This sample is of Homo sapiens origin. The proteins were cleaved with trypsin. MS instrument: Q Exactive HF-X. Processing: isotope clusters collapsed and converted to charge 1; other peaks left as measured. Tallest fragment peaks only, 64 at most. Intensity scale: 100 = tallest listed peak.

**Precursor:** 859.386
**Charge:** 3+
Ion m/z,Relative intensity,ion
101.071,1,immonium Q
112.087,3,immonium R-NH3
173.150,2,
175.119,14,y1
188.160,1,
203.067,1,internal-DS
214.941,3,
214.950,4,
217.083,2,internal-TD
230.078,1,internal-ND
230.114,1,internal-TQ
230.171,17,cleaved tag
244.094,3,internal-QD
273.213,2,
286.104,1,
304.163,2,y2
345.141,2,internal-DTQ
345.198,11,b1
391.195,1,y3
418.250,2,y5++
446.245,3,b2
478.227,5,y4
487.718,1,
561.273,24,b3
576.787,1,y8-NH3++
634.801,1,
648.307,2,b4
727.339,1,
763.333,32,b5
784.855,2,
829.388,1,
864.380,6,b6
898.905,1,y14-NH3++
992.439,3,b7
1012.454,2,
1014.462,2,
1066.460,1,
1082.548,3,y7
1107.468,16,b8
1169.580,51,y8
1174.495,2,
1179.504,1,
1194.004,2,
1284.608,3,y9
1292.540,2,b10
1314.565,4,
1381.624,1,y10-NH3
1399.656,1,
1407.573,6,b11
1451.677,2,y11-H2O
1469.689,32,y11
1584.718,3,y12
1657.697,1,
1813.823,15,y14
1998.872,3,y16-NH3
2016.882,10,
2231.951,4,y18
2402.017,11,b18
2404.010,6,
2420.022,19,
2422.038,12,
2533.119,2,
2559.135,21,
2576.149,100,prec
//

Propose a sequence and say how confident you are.
1. [TMT6plex]-DTDSDTQDANDSSC[Carbamidomethyl]K[TMT6plex]SSER (confidence 99%)